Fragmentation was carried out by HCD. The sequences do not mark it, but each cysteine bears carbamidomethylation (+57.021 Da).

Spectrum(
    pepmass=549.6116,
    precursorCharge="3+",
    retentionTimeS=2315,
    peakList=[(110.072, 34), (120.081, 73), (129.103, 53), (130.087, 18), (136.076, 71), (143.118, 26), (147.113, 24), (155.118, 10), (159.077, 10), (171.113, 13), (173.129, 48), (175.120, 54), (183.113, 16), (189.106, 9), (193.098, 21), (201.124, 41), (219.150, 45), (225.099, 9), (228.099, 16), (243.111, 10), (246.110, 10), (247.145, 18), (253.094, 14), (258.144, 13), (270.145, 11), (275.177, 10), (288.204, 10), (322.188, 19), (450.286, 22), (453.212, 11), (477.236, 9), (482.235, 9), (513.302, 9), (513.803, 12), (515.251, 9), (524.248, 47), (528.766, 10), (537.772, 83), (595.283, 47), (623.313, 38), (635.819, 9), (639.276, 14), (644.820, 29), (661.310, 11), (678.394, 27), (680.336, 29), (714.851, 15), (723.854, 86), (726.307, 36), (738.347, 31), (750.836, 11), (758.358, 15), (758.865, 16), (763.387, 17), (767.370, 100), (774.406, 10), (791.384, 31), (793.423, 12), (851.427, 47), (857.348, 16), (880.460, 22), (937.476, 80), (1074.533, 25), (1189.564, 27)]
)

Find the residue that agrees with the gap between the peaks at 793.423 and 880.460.
The distance between the peaks is 87.037, which fits the residue mass of serine (S), 87.032.

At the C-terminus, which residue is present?
That is arginine (R).

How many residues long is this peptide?
It has 15 residues.

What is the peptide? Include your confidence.
LSSAVDHGSDEVKFR, probability 0.99

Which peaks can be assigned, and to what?
110.072 is immonium H, 120.081 is immonium F, 143.118 is int(AV-CO), 159.077 is int(SA), 171.113 is int(AV), 173.129 is a2, 175.120 is y1, 183.113 is b2-H2O, 201.124 is b2, 225.099 is int(DH-CO), 228.099 is int(SSA-H2O), 246.110 is int(SSA), 253.094 is int(DH), 258.144 is int(SAV), 270.145 is b3-H2O, 275.177 is y4^2, 322.188 is y2, 450.286 is y3, 528.766 is y9-H2O^2, 537.772 is y9^2, 595.283 is y10^2, 635.819 is y11-H2O^2, 644.820 is y11^2, 678.394 is y5, 680.336 is y12^2, 714.851 is y13-H2O^2, 723.854 is y13^2, 758.358 is y14-H2O^2, 758.865 is y14-NH3^2, 767.370 is b8, 793.423 is y6, 880.460 is y7, 937.476 is y8, 1074.533 is y9, 1189.564 is y10

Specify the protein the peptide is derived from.
T-complex protein 1 subunit beta (CCT2, P78371), residues 142 to 156.

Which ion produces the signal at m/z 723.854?
What appears at m/z 723.854 is y13^2, namely the last 13 residues (SAVDHGSDEVKFR), charge 2+.

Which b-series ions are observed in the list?
b2 and b8.